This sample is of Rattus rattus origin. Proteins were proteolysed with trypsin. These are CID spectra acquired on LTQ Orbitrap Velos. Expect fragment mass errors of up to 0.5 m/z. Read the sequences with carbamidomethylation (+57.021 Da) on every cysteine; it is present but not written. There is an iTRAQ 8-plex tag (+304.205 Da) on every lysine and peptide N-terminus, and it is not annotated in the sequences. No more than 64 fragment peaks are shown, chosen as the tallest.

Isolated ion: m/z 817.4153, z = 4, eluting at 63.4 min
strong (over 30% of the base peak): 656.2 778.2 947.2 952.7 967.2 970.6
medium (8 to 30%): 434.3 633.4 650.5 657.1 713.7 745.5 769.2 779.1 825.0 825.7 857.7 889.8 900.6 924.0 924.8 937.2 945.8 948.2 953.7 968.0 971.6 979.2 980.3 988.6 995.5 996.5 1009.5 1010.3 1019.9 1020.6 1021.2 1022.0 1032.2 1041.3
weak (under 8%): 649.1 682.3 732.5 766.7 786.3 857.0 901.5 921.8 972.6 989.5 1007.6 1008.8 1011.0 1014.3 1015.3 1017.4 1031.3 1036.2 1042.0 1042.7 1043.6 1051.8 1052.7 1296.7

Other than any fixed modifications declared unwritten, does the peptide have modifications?
Affirmative: oxidation on M8.

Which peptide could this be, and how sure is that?
EAQVNVRM[Oxidation]DSFDEDLARPSGLLAQER
Confidence: 99%

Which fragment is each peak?
y7	786.3
y9	970.6
y12(2+)	656.2
y13(2+)	713.7
y14(2+)	778.2
y17(2+)	952.7
y18(2+)	1010.3
b1	434.3
b3	633.4
b4	732.5
b9(2+)	682.3
b12(2+)	857.0
b14(2+)	979.2
y9 13C	971.6

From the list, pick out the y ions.
y7, y9, y12, y13, y14, y17 and y18.

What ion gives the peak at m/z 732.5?
The signal at m/z 732.5 corresponds to b4, namely the first 4 residues (EAQV), charge 1+.

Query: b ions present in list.
b1, b3, b4, b9, b12 and b14.

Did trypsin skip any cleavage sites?
1; cleavage was missed after R7.